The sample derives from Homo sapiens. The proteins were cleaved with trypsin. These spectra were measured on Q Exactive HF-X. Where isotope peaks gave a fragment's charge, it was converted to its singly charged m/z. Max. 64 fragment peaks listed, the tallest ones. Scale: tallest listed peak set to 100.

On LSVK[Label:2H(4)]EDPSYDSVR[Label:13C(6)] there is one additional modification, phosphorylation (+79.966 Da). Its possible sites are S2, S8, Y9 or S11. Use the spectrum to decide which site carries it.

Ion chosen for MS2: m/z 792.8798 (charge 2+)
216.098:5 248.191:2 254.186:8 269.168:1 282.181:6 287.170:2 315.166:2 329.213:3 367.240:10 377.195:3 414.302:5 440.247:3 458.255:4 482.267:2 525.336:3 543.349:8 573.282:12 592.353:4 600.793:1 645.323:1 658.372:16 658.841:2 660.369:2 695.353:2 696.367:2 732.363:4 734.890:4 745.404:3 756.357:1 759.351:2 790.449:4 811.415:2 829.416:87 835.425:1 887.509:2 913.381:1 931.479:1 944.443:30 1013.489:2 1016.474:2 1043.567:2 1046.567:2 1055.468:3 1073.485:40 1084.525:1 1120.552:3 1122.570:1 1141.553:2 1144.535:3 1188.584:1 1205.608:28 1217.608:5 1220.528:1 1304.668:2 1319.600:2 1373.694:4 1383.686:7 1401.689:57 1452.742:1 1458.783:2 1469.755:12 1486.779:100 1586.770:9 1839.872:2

The site is S2, that is, LS[Phospho]VK[Label:2H(4)]EDPSYDSVR[Label:13C(6)]. Placement on S2 fits y7 at 829.416, y8 at 944.443 and y9 at 1073.485; placement on S8 does not. It is S2, and not Y9, that fits y7 at 829.416, y8 at 944.443 and y9 at 1073.485. With the modification on S2 there is a fit to y7 at 829.416, y8 at 944.443 and y9 at 1073.485; with it on S11 there is not.

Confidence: secure, 99%
Ion assignments: 282.181 -> b3-H3PO4; 367.240 -> y3; 377.195 -> K[Label:2H(4)]ED internal; 414.302 -> b4-H3PO4; 482.267 -> y4; 543.349 -> b5-H3PO4; 658.372 -> b6-H3PO4; 732.363 -> y6; 829.416 -> y7; 944.443 -> y8; 1055.468 -> y9-H2O; 1073.485 -> y9; 1120.552 -> b10-H3PO4; 1188.584 -> y10-NH3; 1205.608 -> y10; 1304.668 -> y11; 1373.694 -> y12-H3PO4